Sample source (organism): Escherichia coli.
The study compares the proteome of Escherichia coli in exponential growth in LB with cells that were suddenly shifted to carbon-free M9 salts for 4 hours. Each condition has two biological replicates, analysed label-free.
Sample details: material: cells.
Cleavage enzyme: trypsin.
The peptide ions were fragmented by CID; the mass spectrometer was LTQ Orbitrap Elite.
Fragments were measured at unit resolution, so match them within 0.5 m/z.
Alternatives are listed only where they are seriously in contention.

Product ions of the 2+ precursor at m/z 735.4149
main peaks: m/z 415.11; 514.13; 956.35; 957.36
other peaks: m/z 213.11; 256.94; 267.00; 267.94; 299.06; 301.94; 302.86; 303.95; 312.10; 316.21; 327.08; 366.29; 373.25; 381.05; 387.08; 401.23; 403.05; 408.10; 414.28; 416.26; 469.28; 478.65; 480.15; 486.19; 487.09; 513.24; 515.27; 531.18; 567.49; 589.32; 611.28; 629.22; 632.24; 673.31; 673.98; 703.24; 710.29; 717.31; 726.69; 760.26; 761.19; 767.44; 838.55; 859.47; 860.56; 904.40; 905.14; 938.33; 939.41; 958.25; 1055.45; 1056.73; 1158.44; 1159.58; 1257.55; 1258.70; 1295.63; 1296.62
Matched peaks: 403.05 = y3+ | 531.18 = y4+ | 632.24 = y5+ | 703.24 = y6+ | 760.26 = y7+ | 381.05 = y7++ | 956.35 = y9+ | 1055.45 = y10+ | 1158.44 = y11+ | 1257.55 = y12+ | 312.10 = b3+ | 415.11 = b4+ | 514.13 = b5+ | 710.29 = b7+ | 838.55 = b9+ | 1295.63 = b13+ | 387.08 = a4+ | 486.19 = a5+ | 416.26 = b4+ M+1 | 515.27 = b5+ M+1 | 761.19 = y7+ M+1 | 957.36 = y9+ M+1 | 1159.58 = y11+ M+1 | 1258.70 = y12+ M+1
Likeliest peptide: VLVCVPVGATQVER
ID confidence: confident
Modifications: none
Formula: C64H112N18O19S
Calculated mass: 1468.8072 Da
Mass error: +5.5 ppm
Backbone bonds with an ion: 10 of 13
Organism: Escherichia coli
Neutral mass: 1468.815 Da
Residues whose order the peaks leave open: V1-L2, P6-V7, V12-E13